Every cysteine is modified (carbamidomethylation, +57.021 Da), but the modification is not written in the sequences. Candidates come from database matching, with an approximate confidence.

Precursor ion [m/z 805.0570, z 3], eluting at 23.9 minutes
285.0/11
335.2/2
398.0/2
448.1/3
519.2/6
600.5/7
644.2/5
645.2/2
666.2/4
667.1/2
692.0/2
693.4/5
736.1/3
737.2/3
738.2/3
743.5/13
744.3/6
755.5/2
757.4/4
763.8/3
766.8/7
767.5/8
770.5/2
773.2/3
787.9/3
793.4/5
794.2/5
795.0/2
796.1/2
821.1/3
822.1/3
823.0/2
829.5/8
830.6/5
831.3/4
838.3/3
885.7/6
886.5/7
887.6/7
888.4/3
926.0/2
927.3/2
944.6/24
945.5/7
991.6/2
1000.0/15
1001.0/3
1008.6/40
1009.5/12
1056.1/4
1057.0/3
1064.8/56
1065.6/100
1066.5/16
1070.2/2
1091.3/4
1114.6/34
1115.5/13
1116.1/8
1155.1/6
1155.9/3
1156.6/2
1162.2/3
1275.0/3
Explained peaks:
ion	m/z
y(10)(2+)	600.5
y(11)(2+) +W	693.4
y(12)(2+) +F	766.8
y(14)(2+) +LQ	887.6
y(15)(2+) +N	944.6
y(16)(2+) +Q	1008.6
y(17)(2+) +L	1064.8
y(18)(2+) +V	1114.6
y(18)(3+)	743.5
b(3) +NAV	285.0
y(7)-17	829.5
y(7)-17 isotope	830.6
Top candidate: NAVLQNLQFWTDHGDELEQR
Certainty: 99%
Error: +1.4 ppm; Intensity explained: 40%; Bond coverage: 8 of 19; Order not fixed by the main ion series: N1-A2, L7-Q8, T11-R20

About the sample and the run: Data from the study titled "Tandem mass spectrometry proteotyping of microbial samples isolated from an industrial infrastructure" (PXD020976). The proteins had been digested by trypsin. The measurements were made on LTQ Orbitrap. Fragments were measured at unit resolution, so match them within 0.5 m/z.